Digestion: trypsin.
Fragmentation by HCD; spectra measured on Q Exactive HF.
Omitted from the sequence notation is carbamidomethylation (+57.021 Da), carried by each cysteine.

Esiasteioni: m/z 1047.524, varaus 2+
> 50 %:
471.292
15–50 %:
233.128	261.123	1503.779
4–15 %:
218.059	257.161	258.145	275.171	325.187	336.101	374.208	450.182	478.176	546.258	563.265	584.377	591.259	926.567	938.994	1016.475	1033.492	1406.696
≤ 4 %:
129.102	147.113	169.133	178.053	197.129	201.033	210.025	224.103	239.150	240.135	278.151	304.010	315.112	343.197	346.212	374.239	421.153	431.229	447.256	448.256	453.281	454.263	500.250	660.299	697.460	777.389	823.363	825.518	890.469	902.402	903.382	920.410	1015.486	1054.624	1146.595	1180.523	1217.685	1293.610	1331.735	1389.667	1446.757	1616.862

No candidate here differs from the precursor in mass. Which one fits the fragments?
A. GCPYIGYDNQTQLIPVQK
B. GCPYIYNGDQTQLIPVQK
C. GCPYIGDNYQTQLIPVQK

C fits best. Matched b and y ions: 18 for A, 17 for B and 20 for C.

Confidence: 0.99
Explained peaks: y4 = 471.292 | int. PY = 261.123 | int. PY-CO = 233.128 | y13 = 1503.779 | y2 = 275.171 | b4 = 478.176 | int. PVQ = 325.187 | y2-NH3 = 258.145 | b2 = 218.059 | y5 = 584.377 | int. PYI = 374.208 | y2-H2O = 257.161 | b5 = 591.259 | a4 = 450.182 | y16²⁺ = 938.994 | y8 = 926.567 | int. PYIGD = 546.258 | a5 = 563.265 | y14 = 1616.862 | y3 = 374.239 | y11 = 1331.735 | y10 = 1217.685 | y6 = 697.460 | int. TQL = 343.197 | int. PV = 197.129 | b3 = 315.112 | y1 = 147.113 | y9 = 1054.624 | y12 = 1446.757 | int. PV-CO = 169.133 | y4-H2O = 453.281 | y7 = 825.518 | y1-H2O = 129.102 | y4-NH3 = 454.263 | int. PYIG = 431.229 | int. CPY = 421.153 | int. PYIGDN = 660.299 | y15²⁺ = 890.469